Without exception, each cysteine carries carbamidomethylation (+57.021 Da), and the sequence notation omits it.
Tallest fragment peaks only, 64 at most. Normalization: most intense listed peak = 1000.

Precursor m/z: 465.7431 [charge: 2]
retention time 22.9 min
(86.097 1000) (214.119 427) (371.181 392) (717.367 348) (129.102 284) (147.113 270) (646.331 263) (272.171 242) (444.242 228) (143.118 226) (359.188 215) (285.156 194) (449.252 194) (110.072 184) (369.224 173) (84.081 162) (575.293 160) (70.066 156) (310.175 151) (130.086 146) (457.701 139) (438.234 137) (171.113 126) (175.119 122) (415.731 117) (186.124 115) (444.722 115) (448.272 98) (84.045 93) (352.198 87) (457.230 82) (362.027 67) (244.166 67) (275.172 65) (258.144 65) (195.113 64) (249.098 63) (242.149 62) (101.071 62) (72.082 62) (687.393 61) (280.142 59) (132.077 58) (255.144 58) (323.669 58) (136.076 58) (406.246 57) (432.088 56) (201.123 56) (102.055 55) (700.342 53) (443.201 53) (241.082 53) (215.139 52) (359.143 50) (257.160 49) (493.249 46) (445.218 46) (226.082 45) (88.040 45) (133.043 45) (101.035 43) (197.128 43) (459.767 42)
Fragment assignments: 86.097 -> L/I immonium | 214.119 -> b2 | 717.367 -> y6 | 129.102 -> y1-H2O | 147.113 -> y1 | 646.331 -> y5 | 359.188 -> y6^2 | 285.156 -> b3 | 110.072 -> H immonium | 84.081 -> K-NH3 immonium | 575.293 -> y4 | 130.086 -> y1-NH3 | 438.234 -> y3 | 415.731 -> y7^2 | 186.124 -> a2 | 84.045 -> Q-NH3 immonium | 457.230 -> prec-NH3^2 | 275.172 -> y2 | 258.144 -> y2-NH3 | 101.071 -> Q immonium | 280.142 -> int. AAH | 323.669 -> y5^2 | 136.076 -> Y immonium | 700.342 -> y6-NH3 | 443.201 -> int. AAHY | 257.160 -> a3 | 493.249 -> b5 | 101.035 -> b1
Top candidate: [+43.0058]-GLAAHYQK (confidence 99%)
Mods: carbamylation on the N-terminus; Intensity explained: 57%; Cleavages seen: 7 of 7; Protein's organism: Homo sapiens; Measured neutral mass: 929.472 Da

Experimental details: Derived from Homo sapiens. Conditions of this sample: strain: U2OS; treatment: untreated; time: 0 h; extract: His10-SUMO-2 conjugate purification (denaturing). The protease used was trypsin. The technique used to fragment the peptides was HCD.